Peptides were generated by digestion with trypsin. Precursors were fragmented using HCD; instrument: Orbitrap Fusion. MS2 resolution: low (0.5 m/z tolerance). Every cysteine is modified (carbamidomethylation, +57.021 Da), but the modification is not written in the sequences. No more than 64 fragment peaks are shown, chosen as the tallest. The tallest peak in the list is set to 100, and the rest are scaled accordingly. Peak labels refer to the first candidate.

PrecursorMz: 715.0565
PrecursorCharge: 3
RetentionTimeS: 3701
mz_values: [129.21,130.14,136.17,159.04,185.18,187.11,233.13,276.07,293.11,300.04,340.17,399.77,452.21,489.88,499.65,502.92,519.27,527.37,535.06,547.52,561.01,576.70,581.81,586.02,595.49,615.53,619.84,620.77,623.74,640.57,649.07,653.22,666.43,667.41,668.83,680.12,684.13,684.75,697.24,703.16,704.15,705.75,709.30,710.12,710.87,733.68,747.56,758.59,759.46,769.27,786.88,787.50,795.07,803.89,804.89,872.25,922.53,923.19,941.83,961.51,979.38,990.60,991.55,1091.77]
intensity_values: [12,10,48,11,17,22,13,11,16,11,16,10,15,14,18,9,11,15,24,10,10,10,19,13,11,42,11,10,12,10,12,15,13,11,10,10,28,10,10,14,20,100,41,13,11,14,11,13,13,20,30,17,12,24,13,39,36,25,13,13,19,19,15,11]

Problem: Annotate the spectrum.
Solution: y(4) at 452.21 | y(12)^2+ at 640.57 | y(14)^2+ +VH at 758.59 | y(15)^2+ +G at 786.88 | y(17)^2+ +GI at 872.25 | y(17)^3+ at 581.81 | y(18)^2+ +T at 922.53 | y(18)^3+ at 615.53 | y(19)^2+ +L at 979.38 | y(19)^3+ at 653.22 | b(2) +DA at 187.11 | b(3) +L at 300.04 | b(14)^2+ at 668.83 | y(9)-18 at 990.60 | a(2) at 159.04 | immonium Y at 136.17 | y(9)-18 isotope at 991.55

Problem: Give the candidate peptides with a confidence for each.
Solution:
  DALTGIGVHGLTVTEVKGYGR, probability 99%

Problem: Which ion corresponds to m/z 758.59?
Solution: The m/z 758.59 peak is y(14)^2+, meaning the last 14 residues (VHGLTVTEVKGYGR), charge 2+.

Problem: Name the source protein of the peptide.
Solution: Nitrogen regulatory protein P-II (glnK, A0A1S1P2Q9), residues 18 to 38.